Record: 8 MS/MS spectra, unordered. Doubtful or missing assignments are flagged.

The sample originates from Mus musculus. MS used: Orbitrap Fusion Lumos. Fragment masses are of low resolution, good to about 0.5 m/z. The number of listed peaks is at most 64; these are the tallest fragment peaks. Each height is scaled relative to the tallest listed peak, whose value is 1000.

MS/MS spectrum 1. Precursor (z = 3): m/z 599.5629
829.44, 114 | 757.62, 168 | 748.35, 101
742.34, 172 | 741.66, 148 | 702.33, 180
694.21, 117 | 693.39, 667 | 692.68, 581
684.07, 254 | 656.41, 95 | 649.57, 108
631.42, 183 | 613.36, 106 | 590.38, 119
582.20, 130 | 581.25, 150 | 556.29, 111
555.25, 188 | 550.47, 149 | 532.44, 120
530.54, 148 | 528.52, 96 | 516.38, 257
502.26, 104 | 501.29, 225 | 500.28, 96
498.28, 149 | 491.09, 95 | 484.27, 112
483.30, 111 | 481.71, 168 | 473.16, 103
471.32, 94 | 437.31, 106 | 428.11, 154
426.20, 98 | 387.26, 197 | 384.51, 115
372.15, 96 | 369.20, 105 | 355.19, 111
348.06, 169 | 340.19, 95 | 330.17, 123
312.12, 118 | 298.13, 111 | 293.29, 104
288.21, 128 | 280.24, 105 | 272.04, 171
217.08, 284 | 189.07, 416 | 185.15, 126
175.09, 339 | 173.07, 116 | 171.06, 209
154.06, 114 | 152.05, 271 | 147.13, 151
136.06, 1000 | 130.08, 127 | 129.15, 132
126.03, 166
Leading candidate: SES(+79.97)ARGS(+79.97)DSEDEVLR (0.45); else SES(+79.97)ARGSDS(+79.97)EDEVLR (0.25); else SESARGS(+79.97)DS(+79.97)EDEVLR (0.20)
From protein: RNA polymerase-associated protein LEO1 (Leo1, Q5XJE5); Protein positions: 272-286
Matched peaks, assuming the first:
829.44, 114 ? | 757.62, 168 ? | 748.35, 101 ?
742.34, 172 ? | 741.66, 148 ? | 702.33, 180 ?
694.21, 117 ? | 693.39, 667 ? | 692.68, 581 ?
684.07, 254 ? | 656.41, 95 ? | 649.57, 108 ?
631.42, 183 y5 | 613.36, 106 y5-H2O | 590.38, 119 ?
582.20, 130 ? | 581.25, 150 ? | 556.29, 111 ?
555.25, 188 ? | 550.47, 149 ? | 532.44, 120 ?
530.54, 148 ? | 528.52, 96 ? | 516.38, 257 y4 or y9-H3PO4^2+
502.26, 104 ? | 501.29, 225 ? | 500.28, 96 ?
498.28, 149 y4-H2O | 491.09, 95 ? | 484.27, 112 ?
483.30, 111 ? | 481.71, 168 y8^2+ | 473.16, 103 ?
471.32, 94 ? | 437.31, 106 ? | 428.11, 154 ?
426.20, 98 ? | 387.26, 197 y3 | 384.51, 115 ?
372.15, 96 ? | 369.20, 105 b7-H3PO4^2+ or y3-H2O | 355.19, 111 ?
348.06, 169 ? | 340.19, 95 ? | 330.17, 123 ?
312.12, 118 ? | 298.13, 111 ? | 293.29, 104 ?
288.21, 128 y2 | 280.24, 105 ? | 272.04, 171 ?
217.08, 284 b2 | 189.07, 416 a2 | 185.15, 126 ?
175.09, 339 y1 | 173.07, 116 ? | 171.06, 209 ?
154.06, 114 ? | 152.05, 271 ? | 147.13, 151 ?
136.06, 1000 ? | 130.08, 127 ? | 129.15, 132 ?
126.03, 166 ?

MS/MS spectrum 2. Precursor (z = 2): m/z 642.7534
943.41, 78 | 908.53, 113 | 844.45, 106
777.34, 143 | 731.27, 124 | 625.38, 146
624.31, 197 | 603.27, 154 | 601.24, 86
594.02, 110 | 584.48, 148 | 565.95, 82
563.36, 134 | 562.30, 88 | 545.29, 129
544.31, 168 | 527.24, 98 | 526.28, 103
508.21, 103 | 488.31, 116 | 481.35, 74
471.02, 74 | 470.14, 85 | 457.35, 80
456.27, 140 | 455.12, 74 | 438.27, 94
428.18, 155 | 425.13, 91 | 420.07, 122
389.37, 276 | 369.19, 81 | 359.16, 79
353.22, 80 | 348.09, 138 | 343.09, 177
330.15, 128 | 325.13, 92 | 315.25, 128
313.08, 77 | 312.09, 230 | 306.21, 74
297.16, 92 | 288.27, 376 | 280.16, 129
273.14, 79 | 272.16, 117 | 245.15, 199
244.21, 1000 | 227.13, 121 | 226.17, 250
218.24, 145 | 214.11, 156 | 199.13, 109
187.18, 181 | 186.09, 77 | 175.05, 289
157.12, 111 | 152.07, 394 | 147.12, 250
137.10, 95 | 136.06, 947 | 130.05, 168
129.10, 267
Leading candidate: SGS(+79.97)ELQDEDPK (0.60); else S(+79.97)GSELQDEDPK (0.40)
From protein: Rho guanine nucleotide exchange factor 10 (Arhgef10, Q8C033); Protein positions: 1210-1220
Matched peaks, assuming the first:
943.41, 78 b9-H3PO4 | 908.53, 113 ? | 844.45, 106 y7
777.34, 143 ? | 731.27, 124 y6 | 625.38, 146 ?
624.31, 197 ? | 603.27, 154 y5 | 601.24, 86 ?
594.02, 110 precursor-H3PO4^2+ | 584.48, 148 ? | 565.95, 82 ?
563.36, 134 ? | 562.30, 88 ? | 545.29, 129 ?
544.31, 168 ? | 527.24, 98 ? | 526.28, 103 ?
508.21, 103 ? | 488.31, 116 y4 | 481.35, 74 ?
471.02, 74 ? | 470.14, 85 ? | 457.35, 80 ?
456.27, 140 b5-H3PO4 | 455.12, 74 ? | 438.27, 94 ?
428.18, 155 ? | 425.13, 91 ? | 420.07, 122 ?
389.37, 276 ? | 369.19, 81 ? | 359.16, 79 y3
353.22, 80 ? | 348.09, 138 ? | 343.09, 177 b4-H3PO4
330.15, 128 ? | 325.13, 92 ? | 315.25, 128 ?
313.08, 77 ? | 312.09, 230 b3 | 306.21, 74 ?
297.16, 92 ? | 288.27, 376 ? | 280.16, 129 ?
273.14, 79 ? | 272.16, 117 ? | 245.15, 199 ?
244.21, 1000 y2 | 227.13, 121 ? | 226.17, 250 y2-H2O
218.24, 145 ? | 214.11, 156 b3-H3PO4 | 199.13, 109 ?
187.18, 181 ? | 186.09, 77 ? | 175.05, 289 ?
157.12, 111 ? | 152.07, 394 ? | 147.12, 250 y1
137.10, 95 ? | 136.06, 947 ? | 130.05, 168 ?
129.10, 267 y1-H2O

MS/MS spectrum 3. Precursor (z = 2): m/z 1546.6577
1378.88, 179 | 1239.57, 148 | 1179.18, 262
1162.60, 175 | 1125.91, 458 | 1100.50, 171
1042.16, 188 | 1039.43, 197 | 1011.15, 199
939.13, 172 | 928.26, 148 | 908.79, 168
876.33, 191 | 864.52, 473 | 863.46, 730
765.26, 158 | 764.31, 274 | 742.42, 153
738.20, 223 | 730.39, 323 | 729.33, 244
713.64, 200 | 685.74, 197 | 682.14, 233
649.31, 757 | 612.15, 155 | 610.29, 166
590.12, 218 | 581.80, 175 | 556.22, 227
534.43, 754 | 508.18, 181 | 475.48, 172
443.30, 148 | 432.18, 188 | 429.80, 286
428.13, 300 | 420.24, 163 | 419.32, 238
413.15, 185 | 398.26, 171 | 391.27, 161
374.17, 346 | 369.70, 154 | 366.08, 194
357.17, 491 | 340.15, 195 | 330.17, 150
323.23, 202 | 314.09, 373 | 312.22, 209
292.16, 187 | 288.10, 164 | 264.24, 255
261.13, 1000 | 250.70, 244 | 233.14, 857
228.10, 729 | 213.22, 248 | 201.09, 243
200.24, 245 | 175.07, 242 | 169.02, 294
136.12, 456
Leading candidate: NLEAPYIPDVSSPSDTS(+79.97)NFDVDDDMLR (0.30); else NLEAPYIPDVSS(+79.97)PSDTSNFDVDDDMLR (0.20); else NLEAPYIPDVSSPSDT(+79.97)SNFDVDDDMLR (0.20); else NLEAPYIPDVSSPS(+79.97)DTSNFDVDDDMLR (0.10)
Matched peaks, assuming the first:
1378.88, 179 ? | 1239.57, 148 y10 | 1179.18, 262 ?
1162.60, 175 ? | 1125.91, 458 ? | 1100.50, 171 ?
1042.16, 188 ? | 1039.43, 197 ? | 1011.15, 199 ?
939.13, 172 ? | 928.26, 148 ? | 908.79, 168 ?
876.33, 191 ? | 864.52, 473 y7 iso1 | 863.46, 730 y7
765.26, 158 y6 iso1 | 764.31, 274 y6 | 742.42, 153 ?
738.20, 223 ? | 730.39, 323 ? | 729.33, 244 ?
713.64, 200 ? | 685.74, 197 ? | 682.14, 233 ?
649.31, 757 y5 | 612.15, 155 ? | 610.29, 166 ?
590.12, 218 ? | 581.80, 175 ? | 556.22, 227 ?
534.43, 754 y4 | 508.18, 181 b5-NH3 | 475.48, 172 ?
443.30, 148 ? | 432.18, 188 ? | 429.80, 286 ?
428.13, 300 b4 | 420.24, 163 ? | 419.32, 238 y3
413.15, 185 ? | 398.26, 171 ? | 391.27, 161 ?
374.17, 346 ? | 369.70, 154 ? | 366.08, 194 ?
357.17, 491 b3 | 340.15, 195 b3-NH3 | 330.17, 150 ?
323.23, 202 ? | 314.09, 373 ? | 312.22, 209 ?
292.16, 187 ? | 288.10, 164 y2 | 264.24, 255 ?
261.13, 1000 ? | 250.70, 244 ? | 233.14, 857 ?
228.10, 729 b2 | 213.22, 248 ? | 201.09, 243 ?
200.24, 245 a2 | 175.07, 242 y1 | 169.02, 294 ?
136.12, 456 immonium Y

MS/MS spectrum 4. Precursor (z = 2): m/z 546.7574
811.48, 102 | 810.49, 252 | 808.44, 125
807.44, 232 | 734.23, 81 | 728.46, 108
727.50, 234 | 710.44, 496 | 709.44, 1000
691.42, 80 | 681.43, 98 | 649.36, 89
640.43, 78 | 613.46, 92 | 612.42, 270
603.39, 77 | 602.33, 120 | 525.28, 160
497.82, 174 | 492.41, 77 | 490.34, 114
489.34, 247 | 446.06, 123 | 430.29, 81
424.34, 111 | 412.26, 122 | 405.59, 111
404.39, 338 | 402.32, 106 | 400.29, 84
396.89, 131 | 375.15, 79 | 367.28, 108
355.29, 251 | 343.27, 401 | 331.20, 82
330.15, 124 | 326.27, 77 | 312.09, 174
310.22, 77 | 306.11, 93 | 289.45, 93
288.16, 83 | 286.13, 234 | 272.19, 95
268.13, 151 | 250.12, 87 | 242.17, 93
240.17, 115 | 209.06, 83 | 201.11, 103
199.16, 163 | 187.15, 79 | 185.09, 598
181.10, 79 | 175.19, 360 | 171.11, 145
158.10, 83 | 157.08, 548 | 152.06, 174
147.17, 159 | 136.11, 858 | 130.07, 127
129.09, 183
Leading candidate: SPTPSLS(+79.97)PAR (0.95)
Intensity explained: 47%; From protein: Serine/arginine repetitive matrix protein 1 (Srrm1, Q52KI8); Protein positions: 832-841; Order not shown by the fragments: S1-P2, P4-S7, P8-A9
Matched peaks:
811.48, 102 y8-H3PO4 iso1 | 810.49, 252 y8-H3PO4 | 808.44, 125 y7 iso1
807.44, 232 y7 | 734.23, 81 ? | 728.46, 108 ?
727.50, 234 ? | 710.44, 496 ? | 709.44, 1000 y7-H3PO4
691.42, 80 ? | 681.43, 98 ? | 649.36, 89 ?
640.43, 78 ? | 613.46, 92 y6-H3PO4 iso1 | 612.42, 270 y6-H3PO4
603.39, 77 ? | 602.33, 120 ? | 525.28, 160 y5-H3PO4
497.82, 174 precursor-H3PO4^2+ | 492.41, 77 ? | 490.34, 114 ?
489.34, 247 ? | 446.06, 123 ? | 430.29, 81 ?
424.34, 111 ? | 412.26, 122 y4-H3PO4 | 405.59, 111 ?
404.39, 338 y7^2+ | 402.32, 106 ? | 400.29, 84 ?
396.89, 131 ? | 375.15, 79 ? | 367.28, 108 ?
355.29, 251 a4 or y7-H3PO4^2+ | 343.27, 401 y3 | 331.20, 82 ?
330.15, 124 ? | 326.27, 77 y3-NH3 | 312.09, 174 ?
310.22, 77 ? | 306.11, 93 ? | 289.45, 93 ?
288.16, 83 ? | 286.13, 234 b3 | 272.19, 95 ?
268.13, 151 b3-H2O | 250.12, 87 ? | 242.17, 93 ?
240.17, 115 ? | 209.06, 83 ? | 201.11, 103 ?
199.16, 163 ? | 187.15, 79 ? | 185.09, 598 b2
181.10, 79 ? | 175.19, 360 y1 | 171.11, 145 ?
158.10, 83 ? | 157.08, 548 a2 | 152.06, 174 ?
147.17, 159 ? | 136.11, 858 ? | 130.07, 127 ?
129.09, 183 ?

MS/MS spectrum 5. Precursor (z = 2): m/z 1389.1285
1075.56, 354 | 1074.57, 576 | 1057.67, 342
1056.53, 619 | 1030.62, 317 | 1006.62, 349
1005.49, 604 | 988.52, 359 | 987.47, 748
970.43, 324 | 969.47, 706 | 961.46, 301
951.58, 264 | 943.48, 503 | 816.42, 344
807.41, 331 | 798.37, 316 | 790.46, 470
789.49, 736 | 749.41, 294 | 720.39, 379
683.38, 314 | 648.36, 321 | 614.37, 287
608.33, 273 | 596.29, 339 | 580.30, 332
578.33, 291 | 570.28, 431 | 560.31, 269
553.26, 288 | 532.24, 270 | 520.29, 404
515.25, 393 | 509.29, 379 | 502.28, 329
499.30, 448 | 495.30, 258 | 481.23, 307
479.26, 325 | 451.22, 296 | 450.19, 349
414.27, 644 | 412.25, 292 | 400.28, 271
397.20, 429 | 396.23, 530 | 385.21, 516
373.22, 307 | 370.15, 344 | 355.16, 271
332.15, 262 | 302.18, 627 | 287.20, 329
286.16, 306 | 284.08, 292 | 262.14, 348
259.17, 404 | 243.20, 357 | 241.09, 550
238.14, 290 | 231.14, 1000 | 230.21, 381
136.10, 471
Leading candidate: no reliable match

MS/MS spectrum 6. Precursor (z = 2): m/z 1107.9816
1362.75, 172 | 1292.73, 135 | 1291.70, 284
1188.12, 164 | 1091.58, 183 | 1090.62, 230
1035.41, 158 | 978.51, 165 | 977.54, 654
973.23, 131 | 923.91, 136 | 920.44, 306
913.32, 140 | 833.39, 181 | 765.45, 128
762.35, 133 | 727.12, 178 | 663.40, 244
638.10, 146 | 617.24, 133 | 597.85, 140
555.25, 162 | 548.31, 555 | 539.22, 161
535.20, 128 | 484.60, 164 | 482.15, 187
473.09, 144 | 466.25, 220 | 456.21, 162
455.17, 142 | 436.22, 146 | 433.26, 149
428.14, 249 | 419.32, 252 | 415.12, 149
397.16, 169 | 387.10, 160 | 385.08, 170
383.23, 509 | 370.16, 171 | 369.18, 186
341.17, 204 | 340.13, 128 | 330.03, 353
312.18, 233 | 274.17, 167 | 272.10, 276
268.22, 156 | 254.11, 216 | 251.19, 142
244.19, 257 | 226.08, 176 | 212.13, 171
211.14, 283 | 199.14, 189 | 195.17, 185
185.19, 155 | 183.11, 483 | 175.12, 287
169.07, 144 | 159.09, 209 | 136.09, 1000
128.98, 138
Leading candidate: SSDPLGDT(+79.97)ASNLGSAVDELMR (0.40); else SS(+79.97)DPLGDTASNLGSAVDELMR (0.25); else S(+79.97)SDPLGDTASNLGSAVDELMR (0.25)
From protein: E3 ubiquitin-protein ligase HUWE1 (Huwe1, Q7TMY8); Protein positions: 648-668
Matched peaks, assuming the first:
1362.75, 172 y13 | 1292.73, 135 y12 iso1 | 1291.70, 284 y12
1188.12, 164 ? | 1091.58, 183 y10 iso1 | 1090.62, 230 y10
1035.41, 158 ? | 978.51, 165 y9 iso1 | 977.54, 654 y9
973.23, 131 ? | 923.91, 136 ? | 920.44, 306 y8
913.32, 140 ? | 833.39, 181 y7 | 765.45, 128 ?
762.35, 133 y6 | 727.12, 178 ? | 663.40, 244 y5
638.10, 146 ? | 617.24, 133 ? | 597.85, 140 ?
555.25, 162 ? | 548.31, 555 y4 | 539.22, 161 b6-H2O
535.20, 128 ? | 484.60, 164 ? | 482.15, 187 ?
473.09, 144 ? | 466.25, 220 ? | 456.21, 162 ?
455.17, 142 ? | 436.22, 146 ? | 433.26, 149 ?
428.14, 249 ? | 419.32, 252 y3 | 415.12, 149 ?
397.16, 169 ? | 387.10, 160 b4 | 385.08, 170 ?
383.23, 509 ? | 370.16, 171 ? | 369.18, 186 b4-H2O
341.17, 204 ? | 340.13, 128 ? | 330.03, 353 ?
312.18, 233 ? | 274.17, 167 ? | 272.10, 276 b3-H2O
268.22, 156 ? | 254.11, 216 ? | 251.19, 142 ?
244.19, 257 ? | 226.08, 176 ? | 212.13, 171 ?
211.14, 283 ? | 199.14, 189 ? | 195.17, 185 ?
185.19, 155 ? | 183.11, 483 ? | 175.12, 287 y1 or b2
169.07, 144 ? | 159.09, 209 ? | 136.09, 1000 ?
128.98, 138 ?

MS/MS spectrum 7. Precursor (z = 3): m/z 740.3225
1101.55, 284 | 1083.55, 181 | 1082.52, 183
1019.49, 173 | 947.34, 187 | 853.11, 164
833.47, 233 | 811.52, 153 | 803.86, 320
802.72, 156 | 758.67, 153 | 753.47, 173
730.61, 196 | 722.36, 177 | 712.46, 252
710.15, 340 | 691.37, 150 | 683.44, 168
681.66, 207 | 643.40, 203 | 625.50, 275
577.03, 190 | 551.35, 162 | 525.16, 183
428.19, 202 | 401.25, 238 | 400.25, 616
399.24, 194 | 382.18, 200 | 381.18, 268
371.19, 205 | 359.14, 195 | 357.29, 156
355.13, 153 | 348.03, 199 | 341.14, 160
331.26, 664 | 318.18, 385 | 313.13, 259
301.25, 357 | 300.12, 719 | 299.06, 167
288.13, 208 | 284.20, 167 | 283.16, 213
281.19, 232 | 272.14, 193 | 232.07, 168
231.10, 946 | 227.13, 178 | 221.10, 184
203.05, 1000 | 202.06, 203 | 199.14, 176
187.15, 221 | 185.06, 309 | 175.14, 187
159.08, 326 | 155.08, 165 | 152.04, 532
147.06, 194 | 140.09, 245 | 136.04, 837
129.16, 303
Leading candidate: TESVTSGPLS(+79.97)PEGSPSKS(+79.97)PSK (0.55); else TESVTSGPLS(+79.97)PEGS(+79.97)PSKSPSK (0.25); else TESVTSGPLSPEGS(+79.97)PSKS(+79.97)PSK (0.10)
From protein: Beta-adducin (Add2, Q9QYB8); Protein positions: 683-703
Matched peaks, assuming the first:
1101.55, 284 ? | 1083.55, 181 ? | 1082.52, 183 y11-H3PO4
1019.49, 173 ? | 947.34, 187 ? | 853.11, 164 ?
833.47, 233 ? | 811.52, 153 ? | 803.86, 320 ?
802.72, 156 ? | 758.67, 153 ? | 753.47, 173 ?
730.61, 196 y14-H3PO4^2+ or y13^2+ | 722.36, 177 ? | 712.46, 252 y7-H3PO4
710.15, 340 ? | 691.37, 150 ? | 683.44, 168 ?
681.66, 207 ? | 643.40, 203 ? | 625.50, 275 y12-H3PO4^2+
577.03, 190 ? | 551.35, 162 ? | 525.16, 183 ?
428.19, 202 ? | 401.25, 238 ? | 400.25, 616 y4-H3PO4 or y8-H3PO4^2+
399.24, 194 b4-H2O | 382.18, 200 ? | 381.18, 268 ?
371.19, 205 ? | 359.14, 195 ? | 357.29, 156 ?
355.13, 153 ? | 348.03, 199 ? | 341.14, 160 ?
331.26, 664 y3 | 318.18, 385 b3 | 313.13, 259 ?
301.25, 357 ? | 300.12, 719 b3-H2O | 299.06, 167 ?
288.13, 208 ? | 284.20, 167 ? | 283.16, 213 ?
281.19, 232 ? | 272.14, 193 ? | 232.07, 168 ?
231.10, 946 b2 | 227.13, 178 ? | 221.10, 184 ?
203.05, 1000 a2 | 202.06, 203 ? | 199.14, 176 ?
187.15, 221 ? | 185.06, 309 ? | 175.14, 187 ?
159.08, 326 ? | 155.08, 165 ? | 152.04, 532 ?
147.06, 194 y1 | 140.09, 245 ? | 136.04, 837 ?
129.16, 303 y1-H2O

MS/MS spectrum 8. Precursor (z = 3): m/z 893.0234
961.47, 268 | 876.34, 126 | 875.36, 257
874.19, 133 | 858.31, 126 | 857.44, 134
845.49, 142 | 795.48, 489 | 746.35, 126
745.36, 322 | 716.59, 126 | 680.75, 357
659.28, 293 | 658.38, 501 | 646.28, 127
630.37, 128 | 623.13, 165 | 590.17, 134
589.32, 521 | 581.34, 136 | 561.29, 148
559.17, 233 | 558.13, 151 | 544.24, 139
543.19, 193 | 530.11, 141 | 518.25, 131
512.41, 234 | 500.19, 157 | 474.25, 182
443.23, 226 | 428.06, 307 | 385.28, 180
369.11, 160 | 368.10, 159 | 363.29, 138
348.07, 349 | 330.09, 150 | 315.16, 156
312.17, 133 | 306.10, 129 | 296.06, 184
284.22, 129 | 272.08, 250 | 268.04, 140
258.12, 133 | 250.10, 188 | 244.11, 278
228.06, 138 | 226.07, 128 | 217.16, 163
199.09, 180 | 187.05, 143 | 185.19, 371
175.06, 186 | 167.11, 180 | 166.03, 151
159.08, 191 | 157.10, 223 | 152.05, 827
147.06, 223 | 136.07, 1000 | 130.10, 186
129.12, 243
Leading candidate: ASSDLDQASVSPSEEDSESPS(+79.97)ESEK (0.55); else ASSDLDQASVSPSEEDSES(+79.97)PSESEK (0.25); else ASSDLDQASVSPSEEDSESPSES(+79.97)EK (0.15)
From protein: Hepatoma-derived growth factor-related protein 2 (Hdgfl2, Q3UMU9); Protein positions: 173-197
Matched peaks, assuming the first:
961.47, 268 b19^2+ or y9-H3PO4 | 876.34, 126 b9 iso1 | 875.36, 257 b9
874.19, 133 ? | 858.31, 126 ? | 857.44, 134 ?
845.49, 142 ? | 795.48, 489 ? | 746.35, 126 y7-H3PO4 iso1
745.36, 322 y7-H3PO4 | 716.59, 126 ? | 680.75, 357 ?
659.28, 293 y5 | 658.38, 501 y6-H3PO4 | 646.28, 127 ?
630.37, 128 ? | 623.13, 165 ? | 590.17, 134 b6 iso1
589.32, 521 b6 | 581.34, 136 ? | 561.29, 148 y5-H3PO4 or a6
559.17, 233 ? | 558.13, 151 ? | 544.24, 139 ?
543.19, 193 ? | 530.11, 141 ? | 518.25, 131 ?
512.41, 234 ? | 500.19, 157 ? | 474.25, 182 b5
443.23, 226 ? | 428.06, 307 ? | 385.28, 180 ?
369.11, 160 ? | 368.10, 159 ? | 363.29, 138 y3
348.07, 349 ? | 330.09, 150 ? | 315.16, 156 ?
312.17, 133 ? | 306.10, 129 ? | 296.06, 184 ?
284.22, 129 ? | 272.08, 250 ? | 268.04, 140 ?
258.12, 133 y2-H2O | 250.10, 188 ? | 244.11, 278 ?
228.06, 138 b3-H2O | 226.07, 128 ? | 217.16, 163 ?
199.09, 180 ? | 187.05, 143 ? | 185.19, 371 ?
175.06, 186 ? | 167.11, 180 ? | 166.03, 151 ?
159.08, 191 b2 | 157.10, 223 ? | 152.05, 827 ?
147.06, 223 y1 | 136.07, 1000 ? | 130.10, 186 ?
129.12, 243 y1-H2O